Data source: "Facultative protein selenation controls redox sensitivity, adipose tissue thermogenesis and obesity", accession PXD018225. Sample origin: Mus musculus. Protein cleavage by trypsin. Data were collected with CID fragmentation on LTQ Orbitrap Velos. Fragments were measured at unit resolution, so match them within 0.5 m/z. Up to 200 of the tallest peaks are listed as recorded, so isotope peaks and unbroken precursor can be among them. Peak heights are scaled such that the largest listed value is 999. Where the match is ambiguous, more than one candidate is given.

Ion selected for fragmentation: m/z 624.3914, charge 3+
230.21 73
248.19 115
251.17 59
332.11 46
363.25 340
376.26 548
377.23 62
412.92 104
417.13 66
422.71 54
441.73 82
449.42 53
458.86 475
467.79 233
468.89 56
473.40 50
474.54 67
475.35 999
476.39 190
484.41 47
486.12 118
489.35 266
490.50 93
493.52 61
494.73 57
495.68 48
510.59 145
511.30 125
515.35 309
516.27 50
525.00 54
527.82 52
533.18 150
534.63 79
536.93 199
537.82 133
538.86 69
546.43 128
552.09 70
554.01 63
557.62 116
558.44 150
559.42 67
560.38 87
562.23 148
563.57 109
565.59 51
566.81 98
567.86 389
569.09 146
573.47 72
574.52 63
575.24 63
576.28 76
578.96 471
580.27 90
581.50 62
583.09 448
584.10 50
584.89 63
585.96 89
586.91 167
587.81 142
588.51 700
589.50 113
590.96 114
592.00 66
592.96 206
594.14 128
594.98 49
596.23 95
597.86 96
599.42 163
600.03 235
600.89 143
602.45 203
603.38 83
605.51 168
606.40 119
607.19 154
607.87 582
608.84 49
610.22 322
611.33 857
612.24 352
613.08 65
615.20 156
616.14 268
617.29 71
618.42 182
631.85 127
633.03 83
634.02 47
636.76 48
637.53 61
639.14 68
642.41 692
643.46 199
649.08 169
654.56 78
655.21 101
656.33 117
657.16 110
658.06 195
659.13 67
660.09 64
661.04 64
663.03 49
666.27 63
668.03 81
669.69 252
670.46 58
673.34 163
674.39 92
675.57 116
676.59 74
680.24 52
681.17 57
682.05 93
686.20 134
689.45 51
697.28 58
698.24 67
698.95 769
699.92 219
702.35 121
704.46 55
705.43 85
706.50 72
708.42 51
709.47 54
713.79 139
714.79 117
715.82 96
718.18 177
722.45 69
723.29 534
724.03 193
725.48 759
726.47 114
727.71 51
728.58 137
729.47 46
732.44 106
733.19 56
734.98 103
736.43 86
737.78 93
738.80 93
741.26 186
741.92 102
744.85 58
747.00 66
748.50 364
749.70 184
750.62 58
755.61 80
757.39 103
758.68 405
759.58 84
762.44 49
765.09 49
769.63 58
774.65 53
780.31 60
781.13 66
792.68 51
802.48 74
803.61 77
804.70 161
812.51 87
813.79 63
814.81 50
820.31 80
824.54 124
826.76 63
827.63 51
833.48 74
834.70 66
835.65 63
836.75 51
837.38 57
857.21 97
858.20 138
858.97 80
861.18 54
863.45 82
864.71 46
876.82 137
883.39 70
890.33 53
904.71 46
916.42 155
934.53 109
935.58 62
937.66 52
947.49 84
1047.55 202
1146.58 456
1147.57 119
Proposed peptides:
1. (+229.16)-GITGFQTLVHLVK(+229.16) | secure
Calculated monoisotopic mass: 1870.1446 Da
Explained intensity: 29%
Bond coverage: 10 of 12
Labelled peaks: y2 = 475.35 | b11^2 = 698.95 | y4 = 725.48 | y3 = 588.51 | b10^2 = 642.41 | y1 = 376.26 | b7-H2O^2 = 458.86 | b9 = 1146.58 | b12^2 = 748.50 | y4^2 = 363.25 | b8-H2O^2 = 515.35 | b7^2 = 467.79 | b8 = 1047.55 | y2 iso1 = 476.39 | y10^2 = 686.20 | y5 = 824.54 | b9 iso1 = 1147.57 | y4 iso1 = 726.47 | y3 iso1 = 589.50 | b7 = 934.53 | y11^2 = 736.43 | b5 = 705.43 | b6 = 833.48 | b7 iso1 = 935.58 | y1 iso1 = 377.23 | y6 = 937.66